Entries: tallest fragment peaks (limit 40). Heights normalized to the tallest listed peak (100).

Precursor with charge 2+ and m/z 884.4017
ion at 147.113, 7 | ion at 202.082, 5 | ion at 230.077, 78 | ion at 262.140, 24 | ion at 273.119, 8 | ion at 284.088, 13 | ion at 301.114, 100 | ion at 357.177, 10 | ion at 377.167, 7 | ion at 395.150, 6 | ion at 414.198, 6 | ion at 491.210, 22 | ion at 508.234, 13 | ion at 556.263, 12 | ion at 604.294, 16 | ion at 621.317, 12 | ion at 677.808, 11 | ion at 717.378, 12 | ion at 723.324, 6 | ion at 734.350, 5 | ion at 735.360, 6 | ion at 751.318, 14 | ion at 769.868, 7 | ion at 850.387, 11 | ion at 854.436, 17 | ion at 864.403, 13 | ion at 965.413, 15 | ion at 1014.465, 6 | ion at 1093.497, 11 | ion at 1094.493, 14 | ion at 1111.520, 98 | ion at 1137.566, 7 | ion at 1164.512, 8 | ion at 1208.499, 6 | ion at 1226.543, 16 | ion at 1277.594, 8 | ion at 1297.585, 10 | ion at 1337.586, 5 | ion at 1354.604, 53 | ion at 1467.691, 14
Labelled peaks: 147.113 [y1] | 262.140 [y2] | 377.167 [y3] | 491.210 [y4] | 604.294 [y5] | 717.378 [y6] | 854.436 [y7] | 1014.465 [y8] | 1111.520 [y9] | 556.263 [y9^2+] | 1226.543 [y10] | 1297.585 [y11] | 1354.604 [y12] | 677.808 [y12^2+] | 1467.691 [y13] | 734.350 [y13^2+] | 769.868 [y14^2+] | 230.077 [b2] | 301.114 [b3] | 414.198 [b4] | 1164.512 [b11] | 1277.594 [b12] | 1094.493 [y9-17] | 1337.586 [y12-17] | 284.088 [b3-17] | 202.082 [a2] | 273.119 [a3] | 357.177 [int. DALG] | 395.150 [int. PC[Carbamidomethyl]H] | 508.234 [int. PC[Carbamidomethyl]HL] | 621.317 [int. PC[Carbamidomethyl]HLI] | 735.360 [int. PC[Carbamidomethyl]HLIN]
Putative peptide: NDALGADPC[Carbamidomethyl]HLINDDK (firm)
Mods: carbamidomethylation on C9; Chemical formula: C72H114N22O28S; Matched intensity: 88%; Taxon: Flavobacterium johnsoniae; Residues whose order the peaks leave open: N1-D2

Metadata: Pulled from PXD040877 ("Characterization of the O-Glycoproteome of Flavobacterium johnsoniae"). Source species: Flavobacterium johnsoniae UW101. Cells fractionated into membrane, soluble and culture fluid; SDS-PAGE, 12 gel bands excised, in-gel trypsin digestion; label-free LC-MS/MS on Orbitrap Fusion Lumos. Experimental condition: strain: UW101; extract: SDS-PAGE gel bands, trypsin digest. Proteins were digested with trypsin. Instrument used: Orbitrap Fusion Lumos.